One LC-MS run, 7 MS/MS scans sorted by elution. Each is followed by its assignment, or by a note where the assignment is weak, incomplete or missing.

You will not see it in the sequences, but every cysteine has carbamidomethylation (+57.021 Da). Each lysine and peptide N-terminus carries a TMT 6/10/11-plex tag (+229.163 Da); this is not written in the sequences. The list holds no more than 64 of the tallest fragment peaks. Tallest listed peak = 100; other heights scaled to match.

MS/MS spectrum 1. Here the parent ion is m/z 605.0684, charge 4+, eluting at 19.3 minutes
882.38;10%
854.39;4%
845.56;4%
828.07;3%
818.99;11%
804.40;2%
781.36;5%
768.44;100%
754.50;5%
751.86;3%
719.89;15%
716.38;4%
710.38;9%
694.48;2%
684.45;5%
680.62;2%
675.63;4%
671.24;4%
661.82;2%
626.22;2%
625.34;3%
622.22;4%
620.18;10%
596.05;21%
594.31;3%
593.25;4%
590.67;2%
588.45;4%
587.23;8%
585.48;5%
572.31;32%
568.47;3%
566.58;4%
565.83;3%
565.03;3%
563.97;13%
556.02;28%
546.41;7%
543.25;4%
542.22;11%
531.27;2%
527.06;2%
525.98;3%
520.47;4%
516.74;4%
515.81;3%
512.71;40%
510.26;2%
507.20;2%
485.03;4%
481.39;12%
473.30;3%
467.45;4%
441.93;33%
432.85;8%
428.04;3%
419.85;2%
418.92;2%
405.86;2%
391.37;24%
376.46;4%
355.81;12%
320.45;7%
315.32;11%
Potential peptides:
1. SPAGPAATPAQAQ[+0.9840]AAST[+79.9663]PRK | 65%
2. SPAGPAATPAQ[+0.9840]AQAAST[+79.9663]PRK | 25%
Protein: Treacle protein (TCOF1, Q13428); Location: 967-986; Species: Homo sapiens
Fragment matches, taking the likeliest candidate: 768.44 = y12++ | 512.71 = y12+++ | 441.93 = b8++ | 391.37 = b7++ | 719.89 = y11++ | 355.81 = b6++ | 315.32 = y3++ | 818.99 = y13++ | 542.22 = b4+ | 882.38 = b8+ | 620.18 = y9++ or y16-H2O+++ | 710.38 = b6+ | 781.36 = b7+ | 543.25 = b4+ isotope

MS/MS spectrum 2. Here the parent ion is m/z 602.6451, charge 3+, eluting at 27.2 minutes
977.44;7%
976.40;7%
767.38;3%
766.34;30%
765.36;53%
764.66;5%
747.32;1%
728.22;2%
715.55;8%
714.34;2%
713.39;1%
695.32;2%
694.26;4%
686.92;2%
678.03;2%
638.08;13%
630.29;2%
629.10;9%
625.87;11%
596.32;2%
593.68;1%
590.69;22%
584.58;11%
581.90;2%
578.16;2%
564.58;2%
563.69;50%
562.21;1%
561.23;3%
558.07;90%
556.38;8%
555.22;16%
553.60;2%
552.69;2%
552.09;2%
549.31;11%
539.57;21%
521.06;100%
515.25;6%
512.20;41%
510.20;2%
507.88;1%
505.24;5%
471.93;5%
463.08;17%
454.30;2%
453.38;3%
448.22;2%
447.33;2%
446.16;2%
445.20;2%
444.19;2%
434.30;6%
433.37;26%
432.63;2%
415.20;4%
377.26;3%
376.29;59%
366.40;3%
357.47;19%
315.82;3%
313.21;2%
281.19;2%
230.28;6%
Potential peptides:
1. LYTSAPNTS[+79.9663]QGK isolated at M+1 | 95%
Modifications: phosphorylation on S9; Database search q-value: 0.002; Protein: Deoxynucleotidyltransferase terminal-interacting protein 2 (DNTTIP2, Q5QJE6); Location: 426-437; Species: Homo sapiens
Fragment matches: 521.06 = y7++ | 376.29 = y1+ | 765.36 = b5+ | 766.34 = b5+ isotope | 433.37 = y2+ | 590.69 = y9-H2O++ | 539.57 = b8++ | 638.08 = b10-H3PO4++ | 715.55 = b11++ | 976.40 = b7+ | 434.30 = y2+ isotope | 471.93 = y7-H3PO4++ | 694.26 = b4+ | 561.23 = y3+ | 377.26 = y1+ isotope | 315.82 = y4-H3PO4++ | 366.40 = y5-H3PO4++ | 728.22 = y4+ | 695.32 = b4+ isotope | 562.21 = y3+ isotope

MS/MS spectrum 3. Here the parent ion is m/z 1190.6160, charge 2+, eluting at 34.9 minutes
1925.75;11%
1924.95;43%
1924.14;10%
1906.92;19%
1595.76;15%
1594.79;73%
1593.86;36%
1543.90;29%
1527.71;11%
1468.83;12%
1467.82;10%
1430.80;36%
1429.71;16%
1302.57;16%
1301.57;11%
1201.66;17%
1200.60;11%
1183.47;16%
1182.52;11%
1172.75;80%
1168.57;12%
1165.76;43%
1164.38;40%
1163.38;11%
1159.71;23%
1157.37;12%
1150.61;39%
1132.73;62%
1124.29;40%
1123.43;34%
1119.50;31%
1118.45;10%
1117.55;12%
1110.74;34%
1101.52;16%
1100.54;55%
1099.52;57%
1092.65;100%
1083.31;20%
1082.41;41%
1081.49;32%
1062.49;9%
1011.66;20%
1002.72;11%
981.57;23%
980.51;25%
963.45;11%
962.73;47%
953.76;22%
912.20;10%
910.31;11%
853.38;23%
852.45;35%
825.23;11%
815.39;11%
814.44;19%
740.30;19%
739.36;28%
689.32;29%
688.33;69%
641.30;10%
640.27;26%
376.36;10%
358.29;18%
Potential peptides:
1. QPGQVIGATTPSTGS[+79.9663]PTNK isolated at M+1 | 90%
Modifications: phosphorylation on S15; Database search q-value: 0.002; Protein: YEATS domain-containing protein 2 (YEATS2, Q9ULM3); Location: 505-523; Species: Homo sapiens
Fragment matches: 688.33 = y4+ | 1099.52 = y9-H3PO4+ | 962.73 = y18-H3PO4++ or y17++ | 1924.95 = y17+ | 1082.41 = y8-H2O+ | 1593.86 = b15-H3PO4+ | 852.45 = b6+ | 1081.49 = b9+ | 689.32 = y4+ isotope | 739.36 = b5+ | 640.27 = b4+ | 980.51 = b8+ | 853.38 = b6+ isotope | 1083.31 = y8-H2O+ isotope | 1011.66 = y18++ | 814.44 = y6-H3PO4+ | 1906.92 = y17-H2O+ | 358.29 = b1+ or y1-H2O+ | 1429.71 = y13-H3PO4+ | 1925.75 = y17+ isotope | 1182.52 = b10+ | 1200.60 = y10-H3PO4+ | 815.39 = y6-H3PO4+ isotope | 1301.57 = y11-H3PO4+ | 1527.71 = y13+ | 963.45 = b8-NH3+ | 641.30 = b4+ isotope | 1467.82 = b13+ | 376.36 = y1+

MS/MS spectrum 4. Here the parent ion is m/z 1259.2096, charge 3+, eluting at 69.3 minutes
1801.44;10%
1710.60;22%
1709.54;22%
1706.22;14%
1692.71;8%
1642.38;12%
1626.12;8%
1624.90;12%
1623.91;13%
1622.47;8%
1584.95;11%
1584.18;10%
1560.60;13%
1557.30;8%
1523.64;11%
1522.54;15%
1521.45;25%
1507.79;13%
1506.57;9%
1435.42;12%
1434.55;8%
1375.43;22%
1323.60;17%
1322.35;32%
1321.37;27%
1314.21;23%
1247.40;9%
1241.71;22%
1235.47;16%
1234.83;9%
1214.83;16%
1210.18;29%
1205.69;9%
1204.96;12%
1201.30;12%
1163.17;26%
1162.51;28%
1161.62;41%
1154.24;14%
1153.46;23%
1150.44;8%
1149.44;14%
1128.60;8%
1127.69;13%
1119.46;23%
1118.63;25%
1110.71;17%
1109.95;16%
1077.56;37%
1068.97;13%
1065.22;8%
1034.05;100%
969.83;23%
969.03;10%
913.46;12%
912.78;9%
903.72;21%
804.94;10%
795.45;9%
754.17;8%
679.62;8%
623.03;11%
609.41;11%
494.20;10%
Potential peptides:
1. HLAGYESSSTLMTSELESTSLGDS[+79.9663]DEEDTMSR isolated at M+1 | 65%
2. HLAGYESSSTLMTSELESTSLGDSDEEDTMS[+79.9663]R isolated at M+1 | 10%
3. HLAGYESSSTLMTSELESTSLGDSDEEDT[+79.9663]MSR isolated at M+1 | 5%
4. another sequence or form | 20%
Protein: Segment polarity protein dishevelled homolog DVL-2 (DVL2, O14641); Location: 188-219; Species: Homo sapiens
Fragment matches, taking the likeliest candidate: 1161.62 = b9+ | 1162.51 = b9+ isotope | 1321.37 = y11+ | 1521.45 = y13+ | 1118.63 = b19-H2O++ | 1710.60 = y15+ isotope | 1709.54 = y15+ | 1522.54 = y13+ isotope | 1149.44 = y9+ | 1127.69 = b19++ | 494.20 = y4+ | 969.03 = b16++ | 1584.18 = y28++ or b27++ | 1506.57 = b12+ | 1434.55 = y12+ | 1622.47 = y14+ | 1692.71 = y15-NH3+ | 1150.44 = y9+ isotope

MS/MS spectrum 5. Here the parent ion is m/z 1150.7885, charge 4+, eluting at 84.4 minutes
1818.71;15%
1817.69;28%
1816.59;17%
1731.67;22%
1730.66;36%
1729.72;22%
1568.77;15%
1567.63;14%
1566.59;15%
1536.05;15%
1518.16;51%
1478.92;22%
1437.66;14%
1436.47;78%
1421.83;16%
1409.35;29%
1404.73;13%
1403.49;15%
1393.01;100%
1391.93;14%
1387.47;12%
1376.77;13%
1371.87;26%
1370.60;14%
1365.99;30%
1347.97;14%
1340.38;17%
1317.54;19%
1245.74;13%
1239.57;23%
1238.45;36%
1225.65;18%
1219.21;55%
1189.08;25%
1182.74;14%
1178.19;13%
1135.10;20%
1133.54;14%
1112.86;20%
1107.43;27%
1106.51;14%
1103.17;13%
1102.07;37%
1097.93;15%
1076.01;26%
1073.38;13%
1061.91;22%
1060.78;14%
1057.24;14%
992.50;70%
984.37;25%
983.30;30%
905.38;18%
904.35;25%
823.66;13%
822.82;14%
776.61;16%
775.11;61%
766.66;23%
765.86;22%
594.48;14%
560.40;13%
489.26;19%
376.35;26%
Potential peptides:
1. DSPYYQGFESYYSPSYAQSS[+79.9663]PGALNPSSQAGVESQALK isolated at M+1 | 35%
2. DSPYYQGFESYYS[+79.9663]PSYAQSSPGALNPSSQAGVESQALK isolated at M+1 | 15%
3. DSPYYQGFESYYSPSYAQSS[+79.9663]PGALN[+0.9840]PSSQAGVESQALK | 10%
4. DSPYYQGFESYYSPS[+79.9663]YAQSSPGALNPSSQAGVESQALK isolated at M+1 | 10%
5. another sequence or form | 30%
Fragment matches, taking the likeliest candidate: 992.50 = y18++ | 775.11 = y5+ | 983.30 = b6+ | 376.35 = y1+ | 1076.01 = y19++ | 904.35 = y6+ | 765.86 = y13++ | 1729.72 = b12+ | 489.26 = y2+ | 905.38 = y6+ isotope | 1225.65 = b19++ | 1816.59 = b13+ | 1421.83 = b23++ | 1403.49 = b10+ | 1566.59 = b11+ | 822.82 = y14++ | 1391.93 = y25++ | 1567.63 = b11+ isotope | 560.40 = y3+

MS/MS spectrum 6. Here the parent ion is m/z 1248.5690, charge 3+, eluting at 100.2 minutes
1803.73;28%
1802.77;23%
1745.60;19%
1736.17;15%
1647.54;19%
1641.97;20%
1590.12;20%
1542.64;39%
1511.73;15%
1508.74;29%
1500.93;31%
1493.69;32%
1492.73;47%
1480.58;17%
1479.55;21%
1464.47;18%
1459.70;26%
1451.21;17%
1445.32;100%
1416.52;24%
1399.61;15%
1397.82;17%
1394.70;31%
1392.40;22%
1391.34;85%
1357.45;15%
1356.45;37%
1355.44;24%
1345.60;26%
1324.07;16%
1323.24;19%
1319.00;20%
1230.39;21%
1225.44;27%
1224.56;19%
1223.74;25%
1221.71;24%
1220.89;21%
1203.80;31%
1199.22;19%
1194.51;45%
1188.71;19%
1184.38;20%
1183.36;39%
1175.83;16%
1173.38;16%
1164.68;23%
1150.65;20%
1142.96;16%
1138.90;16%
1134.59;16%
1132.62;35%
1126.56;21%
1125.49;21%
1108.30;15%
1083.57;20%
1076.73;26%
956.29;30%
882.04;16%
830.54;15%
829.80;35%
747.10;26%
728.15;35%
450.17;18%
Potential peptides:
1. SAAEMYGSVTEHPS[+79.9663]PSPLLSSSFDLDYDFQR isolated at M+1 | 65%
2. SAAEMYGSVTEHPSPS[+79.9663]PLLSSSFDLDYDFQR isolated at M+1 | 25%
Protein: Heterogeneous nuclear ribonucleoproteins C1/C2 (HNRNPC, P07910); Location: 100-130; Species: Homo sapiens
Fragment matches, taking the likeliest candidate: 1492.73 = b12+ | 1194.51 = y20++ | 829.80 = b14-H3PO4++ | 1132.62 = b19++ | 728.15 = y5+ | 1493.69 = b12+ isotope | 956.29 = y7+ | 1803.73 = y15+ isotope | 747.10 = b12++ | 1355.44 = b11+ | 1802.77 = y15+ | 1479.55 = y12+ | 1125.49 = b9+ | 1590.12 = b27++ | 1083.57 = b19-H3PO4++ | 1647.54 = b28++ | 450.17 = y3+ | 1480.58 = y12+ isotope | 1142.96 = y30+++ | 1175.83 = b20++

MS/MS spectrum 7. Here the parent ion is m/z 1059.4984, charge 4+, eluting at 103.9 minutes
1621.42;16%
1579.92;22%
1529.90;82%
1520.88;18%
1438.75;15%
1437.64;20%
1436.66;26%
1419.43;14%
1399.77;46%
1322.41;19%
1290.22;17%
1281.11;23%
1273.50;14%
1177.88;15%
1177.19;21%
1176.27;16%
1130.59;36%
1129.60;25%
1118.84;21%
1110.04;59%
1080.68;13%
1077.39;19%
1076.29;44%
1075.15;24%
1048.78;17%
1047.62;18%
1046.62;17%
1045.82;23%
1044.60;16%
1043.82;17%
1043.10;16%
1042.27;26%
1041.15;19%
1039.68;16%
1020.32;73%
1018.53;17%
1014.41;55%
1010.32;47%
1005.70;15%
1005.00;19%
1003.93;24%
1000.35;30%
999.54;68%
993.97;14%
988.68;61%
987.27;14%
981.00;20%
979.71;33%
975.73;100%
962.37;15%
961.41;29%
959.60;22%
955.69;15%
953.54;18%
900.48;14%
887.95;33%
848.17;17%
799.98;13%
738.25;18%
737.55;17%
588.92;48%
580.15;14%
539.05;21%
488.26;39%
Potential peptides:
1. QTQFGGLNTPYPGGLNTPYPGGMT[+79.9663]PGLMTPGTGELDMR isolated at M+2 | 55%
2. QTQFGGLNTPYPGGLNTPY[+79.9663]PGGMTPGLMTPGTGELDMR isolated at M+2 | 10%
3. QTQFGGLNTPYPGGLNT[+79.9663]PYPGGMTPGLMTPGTGELDMR isolated at M+2 | 5%
4. QTQFGGLNTPYPGGLNTPYPGGMTPGLMT[+79.9663]PGTGELDMR isolated at M+2 | 5%
5. another sequence or form | 25%
Fragment matches, taking the likeliest candidate: 999.54 = y19++ | 988.68 = b17++ | 588.92 = b9++ | 1076.29 = y10+ | 488.26 = y9++ | 961.41 = b7+ | 1436.66 = b11+ | 1129.60 = y21++ | 1579.92 = y30++ | 1118.84 = b19++ | 1437.64 = b11+ isotope | 1322.41 = y25++ | 1077.39 = y10+ isotope | 848.17 = b6+ | 962.37 = b7+ isotope | 1273.50 = b10+ | 1080.68 = y21-H3PO4++ or y20++

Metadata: The material is from Homo sapiens. The study examines how short (3 h) amino acid withdrawal remodels the phosphoproteome of cytosolic and nuclear fractions of HEK293T cells. Fractionated samples from fed and starved cells were combined by TMT labelling, enriched for phosphopeptides and split into high-pH fractions. The sample was digested using trypsin. Spectra were recorded on Orbitrap Fusion Lumos using CID fragmentation. Low-resolution MS/MS; allow 0.5 m/z on fragment masses.